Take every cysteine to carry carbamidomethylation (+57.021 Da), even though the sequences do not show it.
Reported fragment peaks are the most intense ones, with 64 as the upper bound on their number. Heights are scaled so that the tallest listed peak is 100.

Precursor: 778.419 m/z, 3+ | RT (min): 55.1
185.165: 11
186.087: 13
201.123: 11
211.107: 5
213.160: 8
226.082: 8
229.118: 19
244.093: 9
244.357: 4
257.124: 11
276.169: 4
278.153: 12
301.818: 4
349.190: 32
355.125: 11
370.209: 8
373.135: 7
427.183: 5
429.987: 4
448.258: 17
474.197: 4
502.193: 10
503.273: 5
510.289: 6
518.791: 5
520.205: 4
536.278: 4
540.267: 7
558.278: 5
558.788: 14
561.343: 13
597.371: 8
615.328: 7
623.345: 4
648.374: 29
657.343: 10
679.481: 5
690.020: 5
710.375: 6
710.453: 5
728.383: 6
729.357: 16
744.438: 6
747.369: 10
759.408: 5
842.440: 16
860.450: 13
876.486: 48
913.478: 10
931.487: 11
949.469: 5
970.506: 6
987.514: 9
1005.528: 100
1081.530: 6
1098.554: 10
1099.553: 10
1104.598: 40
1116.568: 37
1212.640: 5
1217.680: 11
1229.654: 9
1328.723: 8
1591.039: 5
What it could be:
1) ENEFKVIAGQLVEVESLVAMK (confidence 0.99)
Modified residues: none; Chemical formula: C104H173N25O33S; Intensity explained: 84%; Backbone bonds with an ion: 15 of 20; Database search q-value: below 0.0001; Source protein: NADH-ubiquinone oxidoreductase 78 kDa subunit, mitochondrial (CTHT_0005960, G0RYA1); Position in protein: 348-368; Measured neutral mass: 2332.235 Da
Marked peaks: 185.17 (internal VI-CO) | 186.09 (internal GQ) | 201.12 (internal SL) | 211.11 (internal VE-H2O) | 213.16 (internal VI) | 226.08 (b2-H2O+) | 229.12 (internal VE) | 244.09 (b2+) | 257.12 (internal AGQ) | 276.17 (internal FK) | 278.15 (y2+) | 349.19 (y3+) | 355.13 (b3-H2O+) | 370.21 (internal IAGQ) | 373.14 (b3+) | 448.26 (y4+) | 502.19 (b4-H2O+) | 503.27 (y9++) | 520.21 (b4+) | 558.79 (b10++) | 561.34 (y5+) | 615.33 (b11++) | 648.37 (y6+) | 729.36 (b6-H2O+) | 747.37 (b6+) | 759.41 (y7-H2O+) | 842.44 (b7-H2O+) | 860.45 (b7+) | 876.49 (y8+) | 913.48 (b8-H2O+) | 931.49 (b8+) | 970.51 (b9-H2O+) | 987.51 (y9-H2O+) | 1005.53 (y9+) | 1098.55 (b10-H2O+) | 1099.55 (b10-H2O+ isotope) | 1104.60 (y10+) | 1116.57 (b10+) | 1217.68 (y11+) | 1229.65 (b11+) | 1328.72 (b12+)

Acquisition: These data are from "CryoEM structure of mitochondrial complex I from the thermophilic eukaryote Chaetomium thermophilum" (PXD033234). This sample is of Thermochaetoides thermophila origin. Recorded for this sample: material: purified mitochondrial complex I. Protein digestion was performed with trypsin. Recorded with HCD fragmentation (instrument: Orbitrap Fusion Lumos).